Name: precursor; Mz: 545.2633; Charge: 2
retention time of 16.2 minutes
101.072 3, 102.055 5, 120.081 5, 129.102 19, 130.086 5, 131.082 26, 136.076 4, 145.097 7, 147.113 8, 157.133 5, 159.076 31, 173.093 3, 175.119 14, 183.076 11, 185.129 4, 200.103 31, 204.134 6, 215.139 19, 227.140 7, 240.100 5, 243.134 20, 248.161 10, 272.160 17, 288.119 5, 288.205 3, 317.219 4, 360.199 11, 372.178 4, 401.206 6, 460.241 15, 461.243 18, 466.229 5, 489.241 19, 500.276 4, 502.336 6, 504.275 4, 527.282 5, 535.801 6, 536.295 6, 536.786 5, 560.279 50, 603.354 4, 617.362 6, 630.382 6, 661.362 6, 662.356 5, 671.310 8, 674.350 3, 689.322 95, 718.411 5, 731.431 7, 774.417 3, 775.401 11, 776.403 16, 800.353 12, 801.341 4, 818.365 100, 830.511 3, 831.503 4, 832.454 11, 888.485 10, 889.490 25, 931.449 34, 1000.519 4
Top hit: SALEEAENAR 0.99
Chemical formula: C43H72N14O19 | Matched intensity: 59% | Bond coverage: 7 of 9 | Protein match: ATP synthase subunit b (atpF, F0RHV3) | Position in protein: 48-57 | Residues whose order the peaks leave open: S1-A2, N8-A9
Annotation:
818.365: y7
689.322: y6
560.279: y5
931.449: y8
159.076: b2
131.082: a2
243.134: internal LE
489.241: y4
215.139: internal LE-CO
272.160: b3
175.119: y1
800.353: y7-H2O
360.199: y3
671.310: y6-H2O
401.206: b4
102.055: immonium E
157.133: internal AL-CO
466.229: y8 2+
372.178: internal LEE
801.341: y7-NH3
185.129: internal AL

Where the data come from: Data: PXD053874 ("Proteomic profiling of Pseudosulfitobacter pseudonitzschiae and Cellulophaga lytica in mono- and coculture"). Species in the dataset: Cellulophaga lytica and Pseudosulfitobacter pseudonitzschiae. Digested with trypsin. Recorded with HCD fragmentation (instrument: Orbitrap Exploris 480).